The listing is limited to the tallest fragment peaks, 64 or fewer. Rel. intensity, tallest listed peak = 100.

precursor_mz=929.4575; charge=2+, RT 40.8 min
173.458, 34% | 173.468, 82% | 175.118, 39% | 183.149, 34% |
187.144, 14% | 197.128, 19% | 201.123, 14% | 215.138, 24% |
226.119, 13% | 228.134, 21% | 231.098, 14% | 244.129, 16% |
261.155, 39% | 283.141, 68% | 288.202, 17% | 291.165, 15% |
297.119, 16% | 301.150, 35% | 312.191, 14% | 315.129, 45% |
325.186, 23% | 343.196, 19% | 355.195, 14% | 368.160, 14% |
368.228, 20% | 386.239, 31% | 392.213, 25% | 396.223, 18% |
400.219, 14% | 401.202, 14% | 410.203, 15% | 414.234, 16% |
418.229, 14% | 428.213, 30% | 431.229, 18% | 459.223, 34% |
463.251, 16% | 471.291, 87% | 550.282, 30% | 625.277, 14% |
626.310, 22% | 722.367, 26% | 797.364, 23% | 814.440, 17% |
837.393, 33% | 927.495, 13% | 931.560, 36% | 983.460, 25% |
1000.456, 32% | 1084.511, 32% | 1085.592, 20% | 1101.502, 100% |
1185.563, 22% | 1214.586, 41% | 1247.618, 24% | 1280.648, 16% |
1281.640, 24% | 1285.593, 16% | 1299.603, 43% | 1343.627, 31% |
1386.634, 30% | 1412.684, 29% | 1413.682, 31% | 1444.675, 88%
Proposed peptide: SGSTIINTTSVTAYEGEK
Assignment confidence: 0.90
Modifications: none
Elemental formula: C78H128N20O32
Monoisotopic mass: 1856.9004 Da
Precursor mass error: +0.1 ppm
Matched intensity: 16%
Bonds covered: 7 of 17
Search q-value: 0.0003
Observed mass: 1856.900 Da
Order taken from the database: S1-I5, S10-V11, T12-A13, Y14-K18
What each peak is: 315.129 b(4)-H2O, 428.213 b(5)-H2O, 625.277 y(5), 797.364 y(7), 983.460 y(9), 1084.511 y(10), 1185.563 y(11), 1299.603 y(12), 1412.684 y(13), 1413.682 y(13) M+1

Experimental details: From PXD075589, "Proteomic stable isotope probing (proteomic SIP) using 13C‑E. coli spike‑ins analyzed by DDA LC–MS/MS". Experimental condition: organism: mouse gut microbiome with Escherichia coli spike-in; material: feces peptides spiked with E. coli peptides; treatment: 13C-labeled E. coli peptide spike-in; dose: 2 atom% 13C. Enzymatic digestion was performed using trypsin. Fragmentation was carried out by HCD, with Orbitrap Fusion as the instrument.